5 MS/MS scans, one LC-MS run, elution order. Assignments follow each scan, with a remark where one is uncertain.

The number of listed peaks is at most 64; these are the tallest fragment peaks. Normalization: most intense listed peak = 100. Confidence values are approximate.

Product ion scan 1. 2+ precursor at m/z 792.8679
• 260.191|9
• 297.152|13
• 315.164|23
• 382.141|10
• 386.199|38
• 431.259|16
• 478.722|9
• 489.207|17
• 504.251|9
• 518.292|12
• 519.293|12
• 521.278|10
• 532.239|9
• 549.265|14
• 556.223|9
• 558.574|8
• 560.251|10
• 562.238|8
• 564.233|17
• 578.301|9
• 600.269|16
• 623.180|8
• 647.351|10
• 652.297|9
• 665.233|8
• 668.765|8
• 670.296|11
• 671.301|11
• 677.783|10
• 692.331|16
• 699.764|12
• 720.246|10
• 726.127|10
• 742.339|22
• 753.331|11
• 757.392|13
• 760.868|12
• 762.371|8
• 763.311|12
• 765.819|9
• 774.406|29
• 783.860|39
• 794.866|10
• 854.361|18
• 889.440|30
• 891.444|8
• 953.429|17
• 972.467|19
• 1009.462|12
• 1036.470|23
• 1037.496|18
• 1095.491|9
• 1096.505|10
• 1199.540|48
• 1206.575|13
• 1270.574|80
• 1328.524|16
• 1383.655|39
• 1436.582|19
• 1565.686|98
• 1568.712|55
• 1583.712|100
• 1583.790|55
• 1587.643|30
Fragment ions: b3-H2O at 297.15; b3 at 315.16; AYM(ox) internal at 382.14; b4 at 386.20; y4 at 431.26; y5 at 518.29; b5-NH3 at 532.24; b5 at 549.27; y10 2+ at 600.27; y12 2+ at 692.33; y7-NH3 at 757.39; parent-CH4SO 2+ at 760.87; y7 at 774.41; parent-H2O 2+ at 783.86; y8 at 889.44; y9-CH4SO at 972.47; y9 at 1036.47; y10 at 1199.54; y11-CH4SO at 1206.58; y11 at 1270.57; y12 at 1383.66
Interpretation: NSIAYM(ox)DQQSGNLK (confident)

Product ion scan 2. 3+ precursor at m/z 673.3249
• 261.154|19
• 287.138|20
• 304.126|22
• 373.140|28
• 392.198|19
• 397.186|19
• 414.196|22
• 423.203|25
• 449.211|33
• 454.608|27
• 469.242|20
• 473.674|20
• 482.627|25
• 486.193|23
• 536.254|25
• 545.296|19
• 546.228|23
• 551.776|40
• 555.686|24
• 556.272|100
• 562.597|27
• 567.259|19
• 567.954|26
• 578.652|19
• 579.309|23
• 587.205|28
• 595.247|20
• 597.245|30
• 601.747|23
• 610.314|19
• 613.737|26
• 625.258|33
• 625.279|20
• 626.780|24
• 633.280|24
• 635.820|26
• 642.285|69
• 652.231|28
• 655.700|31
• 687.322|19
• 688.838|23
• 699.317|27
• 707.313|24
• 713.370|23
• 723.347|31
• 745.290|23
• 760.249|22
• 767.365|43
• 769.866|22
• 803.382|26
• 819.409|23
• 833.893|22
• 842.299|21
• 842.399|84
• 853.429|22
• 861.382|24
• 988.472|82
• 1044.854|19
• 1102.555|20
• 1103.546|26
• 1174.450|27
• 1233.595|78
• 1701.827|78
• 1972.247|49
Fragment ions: MLF internal at 392.20; b4 at 414.20; PQTAA internal at 469.24; y10 2+ at 551.78; y6-NH3 at 625.26; y6 at 642.29; y7-H2O at 723.35; b8-H2O at 767.37; y8 at 842.40; y10 at 1102.56; y11 at 1233.60; y16 at 1701.83
Interpretation: TQSPQTAAMLFTVDHDAGK (probable)

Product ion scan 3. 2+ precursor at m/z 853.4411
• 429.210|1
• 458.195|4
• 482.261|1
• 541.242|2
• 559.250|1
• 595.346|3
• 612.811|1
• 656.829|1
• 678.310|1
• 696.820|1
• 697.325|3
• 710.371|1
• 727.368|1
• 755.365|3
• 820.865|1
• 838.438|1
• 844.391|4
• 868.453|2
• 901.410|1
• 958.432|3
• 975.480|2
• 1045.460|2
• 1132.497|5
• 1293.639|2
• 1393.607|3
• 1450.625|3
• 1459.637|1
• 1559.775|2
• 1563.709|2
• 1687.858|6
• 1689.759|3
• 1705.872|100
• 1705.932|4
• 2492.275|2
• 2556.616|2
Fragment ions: b4 at 458.20; y4 at 482.26; b5-H2O at 541.24; b5 at 559.25; y5 at 595.35; b11 2+ at 612.81; y6 at 710.37; b7 at 755.37; y7 at 838.44; b8 at 868.45; b12-H2O at 1293.64; b14 at 1559.78; parent at 1705.87
Interpretation: RGEDTPVIQDLSFTK (likely); or RGEDTPVIQDISFTK (unlikely)
Apparently also in the isolation window: GSLGGGFSSGGFSGGSFSR (2+), giving b6 at 429.21; y7 at 697.33; y8 at 844.39; y10 at 958.43; y12 at 1132.50; y15 at 1393.61

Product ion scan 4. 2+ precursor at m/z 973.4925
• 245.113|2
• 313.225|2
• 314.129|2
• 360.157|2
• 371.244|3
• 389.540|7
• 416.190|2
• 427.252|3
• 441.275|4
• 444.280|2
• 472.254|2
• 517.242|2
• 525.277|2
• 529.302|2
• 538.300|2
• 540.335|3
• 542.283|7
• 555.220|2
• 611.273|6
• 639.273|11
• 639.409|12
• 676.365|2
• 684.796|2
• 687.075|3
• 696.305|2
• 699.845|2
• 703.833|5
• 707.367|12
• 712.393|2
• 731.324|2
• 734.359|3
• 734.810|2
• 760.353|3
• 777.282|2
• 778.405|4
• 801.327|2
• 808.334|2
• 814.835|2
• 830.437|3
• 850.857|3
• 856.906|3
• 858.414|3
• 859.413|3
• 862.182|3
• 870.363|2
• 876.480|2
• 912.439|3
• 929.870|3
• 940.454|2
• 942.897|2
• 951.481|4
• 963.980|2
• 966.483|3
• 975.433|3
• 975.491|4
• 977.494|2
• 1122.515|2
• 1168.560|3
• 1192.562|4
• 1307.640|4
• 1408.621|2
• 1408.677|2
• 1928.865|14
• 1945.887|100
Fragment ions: b4 at 427.25; b5 at 540.34; b6 at 639.41; y13 2+ at 703.83; y6 at 707.37; y7 at 778.41; y16-H2O 2+ at 858.41; b11 at 1168.56; y11 at 1192.56
Interpretation: VLVDIVDANDNAPQFSTK (probable)

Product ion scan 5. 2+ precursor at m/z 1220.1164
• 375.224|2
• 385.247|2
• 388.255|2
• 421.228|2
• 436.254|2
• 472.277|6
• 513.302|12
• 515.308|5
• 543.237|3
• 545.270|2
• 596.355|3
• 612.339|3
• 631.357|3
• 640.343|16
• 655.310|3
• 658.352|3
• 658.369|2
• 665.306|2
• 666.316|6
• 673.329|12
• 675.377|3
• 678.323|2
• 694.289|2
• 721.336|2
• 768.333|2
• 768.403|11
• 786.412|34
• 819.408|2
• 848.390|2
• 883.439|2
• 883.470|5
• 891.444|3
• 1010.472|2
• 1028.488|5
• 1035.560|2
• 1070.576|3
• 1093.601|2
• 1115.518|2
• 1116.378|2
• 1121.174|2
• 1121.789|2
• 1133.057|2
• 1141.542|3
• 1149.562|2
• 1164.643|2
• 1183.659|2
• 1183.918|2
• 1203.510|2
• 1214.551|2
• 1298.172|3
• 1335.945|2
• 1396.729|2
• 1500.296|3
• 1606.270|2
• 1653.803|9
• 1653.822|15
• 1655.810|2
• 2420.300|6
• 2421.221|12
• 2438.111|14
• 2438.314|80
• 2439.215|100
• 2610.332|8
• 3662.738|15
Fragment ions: b4 at 385.25; QPPI internal at 436.25; b5 at 472.28; b6-H2O at 640.34; b6 at 658.35; y11-NH3 2+ at 665.31; b7-H2O at 768.40; b7 at 786.41; b8 at 883.47; y15 2+ at 891.44; b10 at 1093.60; b11 at 1164.64; y14 at 1653.82; parent at 2439.22
Interpretation: SALISWQPPIADIDNYMLTYK (probable); or SALISWQPPLADIDNYMLTYK (unlikely)

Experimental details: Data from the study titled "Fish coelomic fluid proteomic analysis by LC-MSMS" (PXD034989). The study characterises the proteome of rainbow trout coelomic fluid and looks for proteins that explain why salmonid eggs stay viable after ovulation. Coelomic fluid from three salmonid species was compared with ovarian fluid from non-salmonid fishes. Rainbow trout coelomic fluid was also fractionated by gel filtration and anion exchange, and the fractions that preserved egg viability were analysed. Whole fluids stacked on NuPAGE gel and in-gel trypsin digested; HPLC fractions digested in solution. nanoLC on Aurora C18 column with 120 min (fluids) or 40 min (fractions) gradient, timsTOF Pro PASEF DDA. Enzymatic digestion was performed using trypsin. Acquisition instrument: timsTOF Pro.